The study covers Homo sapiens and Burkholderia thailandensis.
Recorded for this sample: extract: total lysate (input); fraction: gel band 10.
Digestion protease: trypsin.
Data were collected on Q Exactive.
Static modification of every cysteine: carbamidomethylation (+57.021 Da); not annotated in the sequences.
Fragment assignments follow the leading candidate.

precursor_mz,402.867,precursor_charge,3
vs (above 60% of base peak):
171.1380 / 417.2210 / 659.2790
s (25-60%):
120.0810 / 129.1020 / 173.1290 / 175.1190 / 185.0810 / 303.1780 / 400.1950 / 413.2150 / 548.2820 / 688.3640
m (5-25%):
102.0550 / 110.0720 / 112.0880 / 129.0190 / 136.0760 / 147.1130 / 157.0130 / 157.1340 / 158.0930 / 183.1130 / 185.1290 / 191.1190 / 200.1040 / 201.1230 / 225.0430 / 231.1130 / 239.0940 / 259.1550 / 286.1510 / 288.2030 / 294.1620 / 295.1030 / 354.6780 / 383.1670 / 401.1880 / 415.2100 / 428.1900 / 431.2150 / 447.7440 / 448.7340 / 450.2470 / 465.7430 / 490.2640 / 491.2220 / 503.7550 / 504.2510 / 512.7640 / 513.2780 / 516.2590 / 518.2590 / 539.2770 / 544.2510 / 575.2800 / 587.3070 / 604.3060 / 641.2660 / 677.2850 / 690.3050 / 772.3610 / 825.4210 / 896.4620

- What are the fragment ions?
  {"175.1190": "y1 +R", "303.1780": "y2 +Q", "417.2210": "y3 +N", "465.7430": "y7²⁺", "539.2770": "y8²⁺ +F", "677.2850": "b5", "158.0930": "y1-NH3", "286.1510": "y2-NH3", "400.1950": "y3-NH3", "513.2780": "y4-NH3", "415.2100": "b3-H2O", "544.2510": "b4-H2O", "659.2790": "b5-H2O", "772.3610": "b6-H2O", "102.0550": "a1", "112.0880": "imm(R-NH3)", "120.0810": "imm(F)"}

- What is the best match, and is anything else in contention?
  EFREDLNQR - 99%

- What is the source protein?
  Outer membrane family protein (C7S16_1157, A0AAW9D6E7, Burkholderia thailandensis), residues 102 to 110.

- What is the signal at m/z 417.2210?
  The peak at m/z 417.2210 is the ion y3, which here means the last 3 residues (NQR), charge 1+.